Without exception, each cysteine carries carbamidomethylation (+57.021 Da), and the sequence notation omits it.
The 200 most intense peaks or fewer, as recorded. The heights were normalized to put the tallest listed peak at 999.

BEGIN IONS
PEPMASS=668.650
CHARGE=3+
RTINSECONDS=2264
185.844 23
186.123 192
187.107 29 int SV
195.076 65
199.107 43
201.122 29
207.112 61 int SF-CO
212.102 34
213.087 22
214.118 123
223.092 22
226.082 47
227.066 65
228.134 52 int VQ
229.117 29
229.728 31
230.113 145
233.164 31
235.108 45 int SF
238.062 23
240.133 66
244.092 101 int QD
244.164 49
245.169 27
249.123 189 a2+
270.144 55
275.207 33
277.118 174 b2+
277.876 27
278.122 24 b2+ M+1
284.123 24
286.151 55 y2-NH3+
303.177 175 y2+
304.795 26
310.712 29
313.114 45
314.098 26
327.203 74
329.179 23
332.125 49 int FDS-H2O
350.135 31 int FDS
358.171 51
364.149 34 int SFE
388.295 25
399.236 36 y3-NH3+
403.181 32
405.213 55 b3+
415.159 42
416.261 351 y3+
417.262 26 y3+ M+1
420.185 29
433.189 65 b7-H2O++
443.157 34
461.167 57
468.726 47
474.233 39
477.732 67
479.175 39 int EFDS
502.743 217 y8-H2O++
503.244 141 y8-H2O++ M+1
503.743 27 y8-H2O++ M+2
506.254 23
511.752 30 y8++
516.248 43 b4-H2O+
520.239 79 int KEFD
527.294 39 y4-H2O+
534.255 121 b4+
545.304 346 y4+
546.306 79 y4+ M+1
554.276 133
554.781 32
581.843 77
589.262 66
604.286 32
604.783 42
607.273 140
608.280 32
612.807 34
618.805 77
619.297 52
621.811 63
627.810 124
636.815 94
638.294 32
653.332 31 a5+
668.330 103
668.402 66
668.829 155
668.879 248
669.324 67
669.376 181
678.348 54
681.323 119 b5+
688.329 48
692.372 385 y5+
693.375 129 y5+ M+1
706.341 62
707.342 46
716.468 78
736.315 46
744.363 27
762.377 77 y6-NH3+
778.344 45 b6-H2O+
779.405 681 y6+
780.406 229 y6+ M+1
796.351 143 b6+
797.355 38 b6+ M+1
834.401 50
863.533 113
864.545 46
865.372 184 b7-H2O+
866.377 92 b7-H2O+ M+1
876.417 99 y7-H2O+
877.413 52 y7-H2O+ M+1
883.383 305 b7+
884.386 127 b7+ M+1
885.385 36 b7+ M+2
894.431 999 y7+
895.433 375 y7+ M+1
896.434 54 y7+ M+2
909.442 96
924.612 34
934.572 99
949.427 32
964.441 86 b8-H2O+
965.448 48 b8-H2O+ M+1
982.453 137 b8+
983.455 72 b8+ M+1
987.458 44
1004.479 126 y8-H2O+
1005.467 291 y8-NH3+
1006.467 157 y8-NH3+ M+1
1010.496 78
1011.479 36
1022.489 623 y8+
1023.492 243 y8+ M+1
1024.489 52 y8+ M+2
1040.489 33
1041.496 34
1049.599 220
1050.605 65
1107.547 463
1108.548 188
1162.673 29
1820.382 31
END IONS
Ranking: {"FEKEFDSVQDSFELQR": "99%"}
Monoisotopic mass: 2002.9272 Da
Share of listed intensity explained: 60%
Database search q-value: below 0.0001
Protein match: Cytochrome c oxidase subunit 6, mitochondrial (CTHT_0028390, G0S7J7)
Protein's organism: Chaetomium thermophilum
Observed mass: 2002.928 Da

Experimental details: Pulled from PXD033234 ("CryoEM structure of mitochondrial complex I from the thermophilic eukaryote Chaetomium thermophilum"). Source organism: Thermochaetoides thermophila. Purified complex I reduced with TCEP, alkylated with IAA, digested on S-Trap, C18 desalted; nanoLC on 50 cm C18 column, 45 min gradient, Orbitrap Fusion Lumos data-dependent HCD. Enzyme: trypsin. Spectra were recorded on Orbitrap Fusion Lumos using HCD fragmentation.